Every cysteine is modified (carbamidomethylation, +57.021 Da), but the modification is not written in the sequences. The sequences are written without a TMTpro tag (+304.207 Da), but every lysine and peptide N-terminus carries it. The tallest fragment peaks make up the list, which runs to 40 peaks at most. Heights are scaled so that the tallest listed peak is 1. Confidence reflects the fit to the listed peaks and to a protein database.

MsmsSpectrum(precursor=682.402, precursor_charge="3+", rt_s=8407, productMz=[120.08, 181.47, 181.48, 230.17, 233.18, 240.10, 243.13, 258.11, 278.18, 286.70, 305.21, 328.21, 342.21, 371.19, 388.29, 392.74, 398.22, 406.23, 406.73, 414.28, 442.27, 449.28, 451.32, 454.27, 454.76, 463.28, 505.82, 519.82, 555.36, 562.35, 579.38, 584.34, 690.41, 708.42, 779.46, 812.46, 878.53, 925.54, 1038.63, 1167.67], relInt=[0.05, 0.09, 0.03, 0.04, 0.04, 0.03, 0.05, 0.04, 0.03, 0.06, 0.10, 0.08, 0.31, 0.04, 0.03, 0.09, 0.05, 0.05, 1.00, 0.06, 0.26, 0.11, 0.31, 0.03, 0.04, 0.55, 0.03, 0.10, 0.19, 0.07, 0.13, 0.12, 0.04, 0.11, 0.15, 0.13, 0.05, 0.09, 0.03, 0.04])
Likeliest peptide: HLQELLEVAEQK (firm)
Modified residues: only the fixed ones
Chemical formula: C79[13C]14H155N19[15N]4O27
Calculated monoisotopic mass: 2044.1814 Da
Explained intensity: 86%
Observed mass: 2044.184 Da
Residues whose order the peaks leave open: none
Ions assigned: 451.32 y1 +K, 579.38 y2 +Q, 708.42 y3 +E, 779.46 y4 +A, 878.53 y5 +V, 442.27 b1 +H, 555.36 b2 +L, 278.18 b2++, 342.21 b3++ +Q, 812.46 b4 +E, 406.73 b4++, 925.54 b5 +L, 463.28 b5++, 1038.63 b6 +L, 519.82 b6++, 1167.67 b7 +E, 584.34 b7++, 562.35 y2-NH3, 690.41 y3-H2O, 398.22 b4-NH3++, 454.27 b5-H2O++, 454.76 b5-NH3++, 414.28 a1, 240.10 QE-H2O internal, 243.13 EL internal, 258.11 QE internal, 371.19 LQE internal, 305.21 intact tag

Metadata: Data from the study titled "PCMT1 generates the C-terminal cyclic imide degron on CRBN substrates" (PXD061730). The study's record names Homo sapiens and Mus musculus. The sample: run type: fraction series; material: hippocampus; tmt channels: wild type and Crbn knockout mice (4 each); fraction: 10. Digestion was done with trypsin. Acquisition details: instrument Orbitrap Eclipse, fragmentation HCD.